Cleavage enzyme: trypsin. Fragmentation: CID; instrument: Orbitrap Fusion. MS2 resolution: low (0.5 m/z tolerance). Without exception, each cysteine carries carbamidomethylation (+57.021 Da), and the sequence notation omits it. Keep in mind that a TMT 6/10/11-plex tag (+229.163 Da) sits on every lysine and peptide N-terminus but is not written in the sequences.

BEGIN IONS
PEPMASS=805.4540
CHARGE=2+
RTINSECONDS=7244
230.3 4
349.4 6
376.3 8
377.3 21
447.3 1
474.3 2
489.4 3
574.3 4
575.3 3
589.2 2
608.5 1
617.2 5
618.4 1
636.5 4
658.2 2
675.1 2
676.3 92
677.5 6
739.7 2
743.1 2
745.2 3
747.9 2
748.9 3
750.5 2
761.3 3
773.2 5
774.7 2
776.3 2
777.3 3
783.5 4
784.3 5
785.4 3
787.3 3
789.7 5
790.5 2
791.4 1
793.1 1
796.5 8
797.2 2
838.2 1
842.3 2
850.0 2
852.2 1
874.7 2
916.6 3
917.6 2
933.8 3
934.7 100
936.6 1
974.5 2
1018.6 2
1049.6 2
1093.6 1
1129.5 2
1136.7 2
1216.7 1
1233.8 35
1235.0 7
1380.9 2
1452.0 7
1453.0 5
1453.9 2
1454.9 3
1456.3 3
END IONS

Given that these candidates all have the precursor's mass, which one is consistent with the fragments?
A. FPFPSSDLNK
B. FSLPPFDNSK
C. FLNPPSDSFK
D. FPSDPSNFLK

Candidate D. Matched b and y fragment ions: 7 for A, 7 for B, 5 for C and 14 for D.

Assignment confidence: 99%
Fragment matches:
- a1, 349.4
- y1, 376.3
- b1, 377.3
- y2, 489.4
- y3, 636.5
- b4, 676.3
- b4+i, 677.5
- prec-H2O²⁺, 796.5
- y6-H2O, 916.6
- y6, 934.7
- b7, 974.5
- y7, 1049.6
- y9, 1233.8
- y9+i, 1235.0